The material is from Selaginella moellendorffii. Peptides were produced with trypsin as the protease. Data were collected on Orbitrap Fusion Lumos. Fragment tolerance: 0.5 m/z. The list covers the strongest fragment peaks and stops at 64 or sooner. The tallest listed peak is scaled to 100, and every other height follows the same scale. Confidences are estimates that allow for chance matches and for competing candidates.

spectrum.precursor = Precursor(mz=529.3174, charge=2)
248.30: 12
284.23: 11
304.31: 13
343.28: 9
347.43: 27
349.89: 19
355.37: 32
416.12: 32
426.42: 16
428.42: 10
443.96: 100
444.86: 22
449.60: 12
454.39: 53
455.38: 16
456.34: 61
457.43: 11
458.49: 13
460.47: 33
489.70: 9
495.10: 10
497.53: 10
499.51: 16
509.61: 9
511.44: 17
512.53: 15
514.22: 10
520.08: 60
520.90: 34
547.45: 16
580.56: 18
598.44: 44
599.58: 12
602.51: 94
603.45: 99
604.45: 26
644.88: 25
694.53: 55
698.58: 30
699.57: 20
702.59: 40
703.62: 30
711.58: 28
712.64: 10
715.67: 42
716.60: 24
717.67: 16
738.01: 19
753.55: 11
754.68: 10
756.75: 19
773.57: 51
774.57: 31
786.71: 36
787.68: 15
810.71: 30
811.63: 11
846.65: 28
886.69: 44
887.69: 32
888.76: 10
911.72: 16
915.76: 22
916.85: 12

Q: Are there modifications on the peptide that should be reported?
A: None to report.

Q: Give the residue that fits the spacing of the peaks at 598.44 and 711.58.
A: Spacing 113.14 -> leucine or isoleucine (L/I), residue mass 113.08.

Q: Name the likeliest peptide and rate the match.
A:
#1 AAEALAALVTK (99%)

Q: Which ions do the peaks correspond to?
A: [(248.30, "y2"), (343.28, "b4"), (347.43, "y3"), (428.42, "a5"), (456.34, "b5"), (457.43, "b5 M+1"), (458.49, "y9 2+"), (460.47, "y4"), (580.56, "b7-H2O"), (598.44, "b7"), (599.58, "b7 M+1"), (602.51, "y6"), (711.58, "b8"), (712.64, "b8 M+1"), (715.67, "y7"), (716.60, "y7 M+1"), (786.71, "y8"), (787.68, "y8 M+1"), (810.71, "b9"), (811.63, "b9 M+1"), (911.72, "b10"), (915.76, "y9"), (916.85, "y9 M+1")]

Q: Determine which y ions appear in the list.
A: y2, y3, y4, y6, y7, y8 and y9.